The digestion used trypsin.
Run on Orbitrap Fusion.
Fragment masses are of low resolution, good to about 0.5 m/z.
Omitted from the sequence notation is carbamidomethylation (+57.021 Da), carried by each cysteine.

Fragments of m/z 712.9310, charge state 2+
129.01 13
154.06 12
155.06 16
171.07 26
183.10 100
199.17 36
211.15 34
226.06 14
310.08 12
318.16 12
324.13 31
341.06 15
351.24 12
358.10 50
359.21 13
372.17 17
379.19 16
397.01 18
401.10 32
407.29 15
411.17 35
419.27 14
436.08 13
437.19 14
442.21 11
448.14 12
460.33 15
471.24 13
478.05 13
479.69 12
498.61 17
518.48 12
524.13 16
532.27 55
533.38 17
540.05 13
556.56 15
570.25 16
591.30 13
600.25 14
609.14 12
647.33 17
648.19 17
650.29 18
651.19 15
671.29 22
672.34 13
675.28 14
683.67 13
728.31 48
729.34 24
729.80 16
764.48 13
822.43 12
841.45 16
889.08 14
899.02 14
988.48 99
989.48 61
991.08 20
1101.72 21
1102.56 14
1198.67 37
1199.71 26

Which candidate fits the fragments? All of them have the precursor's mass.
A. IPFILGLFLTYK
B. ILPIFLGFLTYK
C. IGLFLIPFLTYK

B, which is ILPIFLGFLTYK. Matched ions (b and y): 9 for A, 12 for B and 5 for C.

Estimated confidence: high, 99%
Explained peaks: 129.01 = y1-H2O | 199.17 = a2 | 310.08 = y2 | 324.13 = b3 | 411.17 = y3 | 419.27 = b4-H2O | 437.19 = b4 | 524.13 = y4 | 671.29 = y5 | 728.31 = y6 | 729.34 = y6 isotope | 841.45 = y7 | 988.48 = y8 | 989.48 = y8 isotope | 1198.67 = y10 | 1199.71 = y10 isotope